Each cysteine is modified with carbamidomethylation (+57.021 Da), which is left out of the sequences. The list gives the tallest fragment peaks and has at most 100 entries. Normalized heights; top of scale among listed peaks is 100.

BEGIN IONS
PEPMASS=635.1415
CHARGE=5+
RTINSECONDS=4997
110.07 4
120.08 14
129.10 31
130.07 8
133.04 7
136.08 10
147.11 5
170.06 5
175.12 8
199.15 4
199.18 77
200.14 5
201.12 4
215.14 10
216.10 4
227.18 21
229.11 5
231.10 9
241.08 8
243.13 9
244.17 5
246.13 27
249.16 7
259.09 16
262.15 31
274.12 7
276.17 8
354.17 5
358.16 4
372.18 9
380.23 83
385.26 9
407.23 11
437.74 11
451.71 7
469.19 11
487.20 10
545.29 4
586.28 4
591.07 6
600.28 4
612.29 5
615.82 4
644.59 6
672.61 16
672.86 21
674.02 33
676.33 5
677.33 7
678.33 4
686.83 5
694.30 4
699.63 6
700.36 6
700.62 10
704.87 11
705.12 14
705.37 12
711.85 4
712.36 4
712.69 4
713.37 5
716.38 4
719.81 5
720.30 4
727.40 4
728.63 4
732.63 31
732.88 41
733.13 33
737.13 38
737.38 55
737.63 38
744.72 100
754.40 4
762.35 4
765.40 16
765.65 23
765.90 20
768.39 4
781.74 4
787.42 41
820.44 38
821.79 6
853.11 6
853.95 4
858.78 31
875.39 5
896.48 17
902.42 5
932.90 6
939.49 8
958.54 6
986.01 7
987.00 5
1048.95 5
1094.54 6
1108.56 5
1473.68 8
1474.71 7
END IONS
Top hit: IIEELDVKPDGTRVAIAQFSDDVRLESR
ID confidence: 99%
PTMs: none; Theoretical neutral mass: 3170.6572 Da; Precursor mass error: +4.4 ppm; Share of listed intensity explained: 42%; Cleavages seen: 16 of 27; Protein match: Collagen alpha-3(VI) chain (Col6a3, E9PWQ3); Residues: 861-888; Measured neutral mass: 3170.671 Da; Order taken from the database: G11-A15, Q18-D21, V23-E26
Peaks accounted for: 744.72 -> y20 3+; 380.23 -> y6 2+; 199.18 -> a2; 787.42 -> y21 3+; 820.44 -> y22 3+; 674.02 -> y18 3+; 858.78 -> y23 3+; 262.15 -> y2; 227.18 -> b2; 896.48 -> y24 3+; 120.08 -> imm F; 437.74 -> y7 2+; 487.20 -> int. EELD; 372.18 -> int. IEE; 939.49 -> y25 3+; 175.12 -> y1; 354.17 -> int. IEE-H2O; 676.33 -> y11 2+; 713.37 -> b6; 768.39 -> y13 2+; 712.36 -> y19 3+; 358.16 -> int. ELD; 711.85 -> y12 2+

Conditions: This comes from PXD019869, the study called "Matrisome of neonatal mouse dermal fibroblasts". The sample originates from Mus musculus. Sample conditions: material: extracellular matrix deposited by neonatal dermal fibroblasts; genotype: wild type; extract: decellularized matrix, urea solubilized, deglycosylated, Lys-C/trypsin digest. Enzymatic digestion was performed using trypsin. Mass spectrometer used: LTQ Orbitrap Velos.